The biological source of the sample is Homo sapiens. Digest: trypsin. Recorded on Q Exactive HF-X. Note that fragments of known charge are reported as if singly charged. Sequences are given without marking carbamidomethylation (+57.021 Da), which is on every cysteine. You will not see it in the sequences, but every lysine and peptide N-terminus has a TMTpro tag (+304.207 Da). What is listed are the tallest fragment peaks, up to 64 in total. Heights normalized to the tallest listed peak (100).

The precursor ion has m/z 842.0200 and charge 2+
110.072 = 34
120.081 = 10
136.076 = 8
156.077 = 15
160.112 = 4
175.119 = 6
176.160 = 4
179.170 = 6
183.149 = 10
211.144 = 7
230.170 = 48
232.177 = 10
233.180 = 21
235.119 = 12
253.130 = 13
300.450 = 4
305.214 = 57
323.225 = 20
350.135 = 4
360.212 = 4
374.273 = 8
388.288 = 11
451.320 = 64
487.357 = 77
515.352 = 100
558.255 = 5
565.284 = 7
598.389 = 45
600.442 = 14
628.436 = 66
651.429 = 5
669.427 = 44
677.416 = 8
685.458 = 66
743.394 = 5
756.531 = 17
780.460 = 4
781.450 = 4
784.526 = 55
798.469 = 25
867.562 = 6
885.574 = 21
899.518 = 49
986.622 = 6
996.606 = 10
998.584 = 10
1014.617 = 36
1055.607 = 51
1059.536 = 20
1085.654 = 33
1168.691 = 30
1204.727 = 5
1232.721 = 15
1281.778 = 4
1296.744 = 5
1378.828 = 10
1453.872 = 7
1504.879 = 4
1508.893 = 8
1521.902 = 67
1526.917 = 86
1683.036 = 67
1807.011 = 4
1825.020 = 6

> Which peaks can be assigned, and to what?
515.352 is b2, 487.357 is a2, 1683.036 is precursor, 685.458 is b4, 628.436 is b3, 451.320 is y1, 305.214 is whole tag, 784.526 is b5, 1055.607 is y7, 899.518 is y5, 598.389 is y2, 669.427 is y3, 1014.617 is b7, 1085.654 is b8, 1168.691 is y8, 798.469 is y4, 885.574 is b6, 756.531 is a5, 1232.721 is b9, 600.442 is a3, 998.584 is y6, 120.081 is Imm-F, 996.606 is b7-H2O, 374.273 is a1, 986.622 is a7, 867.562 is b6-H2O, 1204.727 is a9, 781.450 is y4-NH3, 1281.778 is y9, 780.460 is y4-H2O

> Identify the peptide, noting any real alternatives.
PILGVTEAFK (prob. 0.99)

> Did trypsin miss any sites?
Zero.

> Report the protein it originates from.
Aspartate aminotransferase, mitochondrial (GOT2, P00505), residues 43 to 52.

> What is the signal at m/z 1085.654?
At m/z 1085.654: b8, corresponding to the first 8 residues (PILGVTEA), charge 1+.